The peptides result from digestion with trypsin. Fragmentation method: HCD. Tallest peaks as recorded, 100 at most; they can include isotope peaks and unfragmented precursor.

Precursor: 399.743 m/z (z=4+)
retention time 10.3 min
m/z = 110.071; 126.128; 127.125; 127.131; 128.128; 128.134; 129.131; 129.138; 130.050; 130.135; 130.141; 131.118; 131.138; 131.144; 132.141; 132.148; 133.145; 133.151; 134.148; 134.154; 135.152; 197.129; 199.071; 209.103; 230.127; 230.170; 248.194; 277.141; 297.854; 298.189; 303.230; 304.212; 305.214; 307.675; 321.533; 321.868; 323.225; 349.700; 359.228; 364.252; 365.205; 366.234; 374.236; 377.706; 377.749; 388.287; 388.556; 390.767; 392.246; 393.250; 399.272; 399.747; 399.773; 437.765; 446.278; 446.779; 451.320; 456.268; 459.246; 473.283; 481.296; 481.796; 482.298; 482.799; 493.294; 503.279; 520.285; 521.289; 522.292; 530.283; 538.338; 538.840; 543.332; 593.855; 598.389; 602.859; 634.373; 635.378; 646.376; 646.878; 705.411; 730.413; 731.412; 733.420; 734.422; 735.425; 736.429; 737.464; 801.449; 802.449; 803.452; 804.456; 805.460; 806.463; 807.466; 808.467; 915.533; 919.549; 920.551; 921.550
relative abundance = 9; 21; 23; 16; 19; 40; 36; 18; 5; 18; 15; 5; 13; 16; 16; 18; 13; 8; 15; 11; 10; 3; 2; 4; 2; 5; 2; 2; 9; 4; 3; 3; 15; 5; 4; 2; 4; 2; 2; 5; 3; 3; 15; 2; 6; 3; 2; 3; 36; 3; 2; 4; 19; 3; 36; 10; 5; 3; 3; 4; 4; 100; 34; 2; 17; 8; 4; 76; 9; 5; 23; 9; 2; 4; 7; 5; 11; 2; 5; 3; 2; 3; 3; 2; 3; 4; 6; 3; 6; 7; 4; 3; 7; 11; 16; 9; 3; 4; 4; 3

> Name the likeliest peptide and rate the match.
(+304.21)-SEIAHRFK(+304.21)
Confidence in the match: 0.99

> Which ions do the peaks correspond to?
y1 +K(+304.21) (451.320) | y2 +F (598.389) | y3 2+ +R (377.749) | y4 2+ +H (446.278) | y4 3+ (297.854) | y5 2+ +A (481.796) | y5 3+ (321.533) | y6 2+ +I (538.338) | y6 3+ (359.228) | y7 2+ +E (602.859) | b1 +(+304.21)-S (392.246) | b2 +E (521.289) | b3 +I (634.373) | b4 +A (705.411) | y3-NH3 (737.464) | y4-NH3 2+ (437.765) | y5-NH3 2+ (473.283) | y7-H2O 2+ (593.855) | b2-H2O (503.279) | a1 (364.252) | a2 (493.294) | int(AH) (209.103) | int(AHR) (365.205) | imm. H (110.071) | tag ion (305.214) | reporter ion (126.128) | reporter ion (127.125) | reporter ion (127.131) | reporter ion (128.128) | reporter ion (128.134) | reporter ion (129.131) | reporter ion (129.138) | reporter ion (130.135) | reporter ion (130.141) | reporter ion (131.138) | reporter ion (131.144) | reporter ion (132.141) | reporter ion (132.148) | reporter ion (133.145) | reporter ion (133.151) | reporter ion (134.148) | reporter ion (134.154) | reporter ion (135.152) | y4 3+ isotope (298.189) | y5 3+ isotope (321.868) | b1 isotope (393.250) | y4 2+ isotope (446.779) | y5 2+ isotope (482.298) | y5 2+ 2nd isotope (482.799) | b2 isotope (522.292) | y6 2+ isotope (538.840) | b3 isotope (635.378)